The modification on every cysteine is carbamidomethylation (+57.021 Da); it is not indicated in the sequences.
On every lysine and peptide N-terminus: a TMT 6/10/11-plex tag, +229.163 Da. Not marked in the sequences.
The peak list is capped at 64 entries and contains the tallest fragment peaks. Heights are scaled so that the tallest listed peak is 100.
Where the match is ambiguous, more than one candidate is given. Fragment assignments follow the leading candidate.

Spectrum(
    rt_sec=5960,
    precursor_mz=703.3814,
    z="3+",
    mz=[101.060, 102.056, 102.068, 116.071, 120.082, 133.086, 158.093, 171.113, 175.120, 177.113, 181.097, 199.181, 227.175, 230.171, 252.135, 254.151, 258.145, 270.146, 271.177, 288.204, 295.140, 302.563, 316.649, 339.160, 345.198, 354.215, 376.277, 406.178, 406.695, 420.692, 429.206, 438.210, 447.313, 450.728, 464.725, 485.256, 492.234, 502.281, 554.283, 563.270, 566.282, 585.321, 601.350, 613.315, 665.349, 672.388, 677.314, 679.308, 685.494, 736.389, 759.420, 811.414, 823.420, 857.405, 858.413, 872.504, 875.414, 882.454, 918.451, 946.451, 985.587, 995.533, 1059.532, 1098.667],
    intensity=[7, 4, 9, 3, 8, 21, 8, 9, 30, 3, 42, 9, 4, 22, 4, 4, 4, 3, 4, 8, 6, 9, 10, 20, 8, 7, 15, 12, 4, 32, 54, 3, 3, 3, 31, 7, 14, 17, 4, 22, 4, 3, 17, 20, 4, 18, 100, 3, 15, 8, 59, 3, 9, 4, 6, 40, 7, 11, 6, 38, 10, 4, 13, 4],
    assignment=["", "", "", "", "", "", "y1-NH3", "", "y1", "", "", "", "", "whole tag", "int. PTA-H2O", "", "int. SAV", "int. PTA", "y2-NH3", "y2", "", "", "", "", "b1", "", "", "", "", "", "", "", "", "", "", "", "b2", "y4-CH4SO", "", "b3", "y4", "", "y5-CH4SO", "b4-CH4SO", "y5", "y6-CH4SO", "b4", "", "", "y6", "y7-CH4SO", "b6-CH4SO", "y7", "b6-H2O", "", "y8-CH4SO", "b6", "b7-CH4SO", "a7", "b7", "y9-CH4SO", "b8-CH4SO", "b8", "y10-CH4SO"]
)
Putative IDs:
1. DM(ox)ANPTALLLSAVM(ox)MLR - 65%
2. DM(ox)ANPTALLLSAVMM(ox)LR - 35%
Localization is not certain.
Protein: Isocitrate dehydrogenase [NAD] subunit alpha, mitochondrial (Idh3a, Q9D6R2) | Residues: 300-316 | Organism: Mus musculus

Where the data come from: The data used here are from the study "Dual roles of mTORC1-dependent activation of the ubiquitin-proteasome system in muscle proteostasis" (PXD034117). The biological material was derived from Mus musculus. Conditions of this sample: material: skeletal muscle. Protease used: trypsin. Instrument of acquisition: Q Exactive HF.